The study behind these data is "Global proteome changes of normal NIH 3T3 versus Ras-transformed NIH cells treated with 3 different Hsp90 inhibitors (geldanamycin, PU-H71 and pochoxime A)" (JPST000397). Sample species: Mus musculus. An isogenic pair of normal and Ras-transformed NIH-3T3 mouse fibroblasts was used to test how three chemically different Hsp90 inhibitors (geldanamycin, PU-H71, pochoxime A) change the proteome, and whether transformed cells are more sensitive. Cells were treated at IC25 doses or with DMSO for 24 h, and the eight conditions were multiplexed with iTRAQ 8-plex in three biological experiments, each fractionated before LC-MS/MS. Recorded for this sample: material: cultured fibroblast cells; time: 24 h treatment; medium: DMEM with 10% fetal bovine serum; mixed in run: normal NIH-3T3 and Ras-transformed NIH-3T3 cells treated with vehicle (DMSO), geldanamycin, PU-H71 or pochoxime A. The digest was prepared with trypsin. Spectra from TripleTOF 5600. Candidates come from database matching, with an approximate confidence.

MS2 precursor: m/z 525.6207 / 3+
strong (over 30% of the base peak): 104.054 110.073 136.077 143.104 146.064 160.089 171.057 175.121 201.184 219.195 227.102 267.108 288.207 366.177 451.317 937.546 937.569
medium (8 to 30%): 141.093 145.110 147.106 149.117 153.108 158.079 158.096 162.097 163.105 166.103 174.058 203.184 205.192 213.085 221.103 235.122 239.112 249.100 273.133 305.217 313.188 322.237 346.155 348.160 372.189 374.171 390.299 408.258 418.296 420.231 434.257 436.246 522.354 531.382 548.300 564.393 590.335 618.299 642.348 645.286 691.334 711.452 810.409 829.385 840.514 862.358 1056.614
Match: (ac)-MVVEHPEFLK(itraq8), secure
Bonds covered: 6 of 9 | Measured neutral mass: 1573.840 Da
Marked peaks: 110.073: immonium H, 451.317: y1, 104.054: immonium M, 937.569: y5, 366.177: int. VEH, 146.064: a1, 374.171: int. PEF, 564.393: y2, 840.514: y4, 174.058: b1, 1056.614: y6-H2O, 372.189: b3